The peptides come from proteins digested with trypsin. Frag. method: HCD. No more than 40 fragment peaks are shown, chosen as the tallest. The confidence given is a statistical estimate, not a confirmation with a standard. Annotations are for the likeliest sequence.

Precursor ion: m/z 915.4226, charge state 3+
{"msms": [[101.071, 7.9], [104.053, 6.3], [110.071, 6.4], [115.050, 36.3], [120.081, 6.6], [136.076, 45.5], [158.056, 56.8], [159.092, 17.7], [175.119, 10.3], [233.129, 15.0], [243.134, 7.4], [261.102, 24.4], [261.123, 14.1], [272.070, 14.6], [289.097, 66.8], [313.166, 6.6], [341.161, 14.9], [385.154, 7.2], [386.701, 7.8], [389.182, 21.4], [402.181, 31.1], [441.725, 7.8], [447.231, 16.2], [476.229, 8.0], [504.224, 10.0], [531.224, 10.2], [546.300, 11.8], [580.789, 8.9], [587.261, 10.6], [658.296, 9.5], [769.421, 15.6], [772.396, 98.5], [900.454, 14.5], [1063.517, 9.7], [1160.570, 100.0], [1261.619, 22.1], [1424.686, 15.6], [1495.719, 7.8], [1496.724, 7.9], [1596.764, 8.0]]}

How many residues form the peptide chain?
23 amino acid residues.

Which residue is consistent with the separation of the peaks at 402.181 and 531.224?
gap=129.043; residue=glutamate (E); residue mass=129.043

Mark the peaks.
mz,ion
175.119,y1 +R
447.231,y4 +SQG
546.300,y5 +V
772.396,y7 +PE
386.701,y7^2+
900.454,y8 +Q
1063.517,y9 +Y
1160.570,y10 +P
580.789,y10^2+
1261.619,y11 +T
1424.686,y12 +Y
1495.719,y13 +A
1596.764,y14 +T
158.056,b1 +(carb)-N
289.097,b2 +M
402.181,b3 +L
531.224,b4 +E
441.725,y8-18^2+
272.070,b2-17
385.154,b3-17
261.102,a2
233.129,int. PY-28
243.134,int. LE
261.123,int. PY
341.161,int. PGW
389.182,int. PYQ
504.224,int. PGWY
101.071,imm(Q)
104.053,imm(M)
136.076,imm(Y)
159.092,imm(W)
1496.724,y13 isotope

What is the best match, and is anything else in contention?
(carb)-NMLENPGWYTAYTPYQPEVSQGR - very likely, 85%

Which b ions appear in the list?
b1, b2, b3 and b4.